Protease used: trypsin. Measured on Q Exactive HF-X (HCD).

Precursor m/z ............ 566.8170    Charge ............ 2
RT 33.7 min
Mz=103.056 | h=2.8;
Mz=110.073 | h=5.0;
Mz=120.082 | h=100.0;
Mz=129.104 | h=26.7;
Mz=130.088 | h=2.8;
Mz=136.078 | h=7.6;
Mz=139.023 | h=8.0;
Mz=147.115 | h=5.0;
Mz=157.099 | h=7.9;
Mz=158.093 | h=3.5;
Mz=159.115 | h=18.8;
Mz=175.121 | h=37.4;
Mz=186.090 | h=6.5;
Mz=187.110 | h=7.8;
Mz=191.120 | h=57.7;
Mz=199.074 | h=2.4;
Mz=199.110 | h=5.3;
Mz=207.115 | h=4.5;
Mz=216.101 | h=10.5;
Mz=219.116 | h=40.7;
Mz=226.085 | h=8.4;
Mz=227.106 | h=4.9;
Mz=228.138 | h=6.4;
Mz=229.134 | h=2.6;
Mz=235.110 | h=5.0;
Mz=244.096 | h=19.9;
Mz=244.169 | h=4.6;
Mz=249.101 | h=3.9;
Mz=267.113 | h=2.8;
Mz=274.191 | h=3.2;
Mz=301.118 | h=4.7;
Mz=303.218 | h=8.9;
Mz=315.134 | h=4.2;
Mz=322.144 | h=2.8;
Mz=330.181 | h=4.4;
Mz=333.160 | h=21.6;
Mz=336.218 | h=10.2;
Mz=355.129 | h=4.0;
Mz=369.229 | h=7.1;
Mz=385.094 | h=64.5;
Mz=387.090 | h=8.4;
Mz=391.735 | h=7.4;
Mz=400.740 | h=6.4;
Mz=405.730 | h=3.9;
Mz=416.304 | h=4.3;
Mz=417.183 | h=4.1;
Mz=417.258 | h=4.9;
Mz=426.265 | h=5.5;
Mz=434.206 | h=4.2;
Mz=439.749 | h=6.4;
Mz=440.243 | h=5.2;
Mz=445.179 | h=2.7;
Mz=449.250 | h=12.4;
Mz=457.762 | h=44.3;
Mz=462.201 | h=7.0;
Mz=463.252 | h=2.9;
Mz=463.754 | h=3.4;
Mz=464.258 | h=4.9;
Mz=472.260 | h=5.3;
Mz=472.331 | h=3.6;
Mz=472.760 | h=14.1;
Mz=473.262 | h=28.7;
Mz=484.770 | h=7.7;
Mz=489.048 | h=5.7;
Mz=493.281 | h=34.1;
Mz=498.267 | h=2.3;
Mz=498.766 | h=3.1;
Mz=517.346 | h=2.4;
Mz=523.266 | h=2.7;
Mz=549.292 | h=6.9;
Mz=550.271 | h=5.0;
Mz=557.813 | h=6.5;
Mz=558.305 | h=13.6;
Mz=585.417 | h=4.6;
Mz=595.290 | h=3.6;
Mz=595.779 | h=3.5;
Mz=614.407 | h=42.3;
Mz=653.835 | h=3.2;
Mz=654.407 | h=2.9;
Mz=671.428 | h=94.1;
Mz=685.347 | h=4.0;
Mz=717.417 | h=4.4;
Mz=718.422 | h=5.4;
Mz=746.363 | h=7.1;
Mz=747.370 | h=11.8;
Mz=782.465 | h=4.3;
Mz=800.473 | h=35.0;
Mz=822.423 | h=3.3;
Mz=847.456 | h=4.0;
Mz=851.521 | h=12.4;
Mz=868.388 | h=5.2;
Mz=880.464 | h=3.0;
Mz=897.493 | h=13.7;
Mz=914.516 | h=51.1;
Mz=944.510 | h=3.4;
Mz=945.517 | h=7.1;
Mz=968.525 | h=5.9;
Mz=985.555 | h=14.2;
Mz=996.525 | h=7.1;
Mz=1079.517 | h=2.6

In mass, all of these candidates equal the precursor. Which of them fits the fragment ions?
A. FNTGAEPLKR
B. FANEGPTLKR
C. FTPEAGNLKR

(B)
How many b and y ions match? 5 for A, 15 for B and 5 for C.

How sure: very strong, 99%
Peak assignments: F immonium at 120.08, y1-NH3 at 158.09, y1 at 175.12, AN internal at 186.09, a2 at 191.12, PT internal at 199.11, NE-CO internal at 216.10, b2 at 219.12, NE-H2O internal at 226.09, NE internal at 244.10, NEG internal at 301.12, y2 at 303.22, ANE internal at 315.13, b3 at 333.16, y6++ at 336.22, y7-H2O++ at 391.74, y7++ at 400.74, y3 at 416.30, a4 at 434.21, b4-NH3 at 445.18, y8-NH3++ at 449.25, y8++ at 457.76, b4 at 462.20, y9-NH3++ at 484.77, y9++ at 493.28, parent-H2O++ at 557.81, parent-NH3++ at 558.31, y5 at 614.41, y6-NH3 at 654.41, y6 at 671.43, y7-H2O at 782.47, y7 at 800.47, y8-NH3 at 897.49, y8 at 914.52, y9-NH3 at 968.53, y9 at 985.56